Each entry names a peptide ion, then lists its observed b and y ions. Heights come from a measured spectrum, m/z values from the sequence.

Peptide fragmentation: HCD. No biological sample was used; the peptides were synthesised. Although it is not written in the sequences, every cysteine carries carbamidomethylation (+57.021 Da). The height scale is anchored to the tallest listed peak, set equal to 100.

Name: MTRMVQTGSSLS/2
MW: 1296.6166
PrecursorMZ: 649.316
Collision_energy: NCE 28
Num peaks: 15
106.050 22 y(1)
219.134 44 y(2)
424.710 22 b(7)++
453.220 33 b(8)++
496.736 22 b(9)++
540.252 11 b(10)++
619.305 44 b(5)
679.326 78 y(7)
747.364 67 b(6)
848.412 22 b(7)
905.433 22 b(8)
909.435 33 y(9)
992.465 33 b(9)
1065.536 67 y(10)
1079.497 100 b(10)

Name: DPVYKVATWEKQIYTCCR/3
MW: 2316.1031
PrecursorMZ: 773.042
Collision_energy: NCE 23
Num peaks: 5
759.291 100 y(5)
779.917 50 b(13)++
857.906 50 y(13)++
921.953 50 y(14)++
1003.485 50 y(15)++

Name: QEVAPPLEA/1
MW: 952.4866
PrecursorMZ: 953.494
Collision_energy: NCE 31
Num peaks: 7
258.108 4 b(2)
357.177 5 b(3)
428.214 2 b(4)
429.234 8 y(4)
526.287 100 y(5)
597.324 3 y(6)
864.446 2 b(8)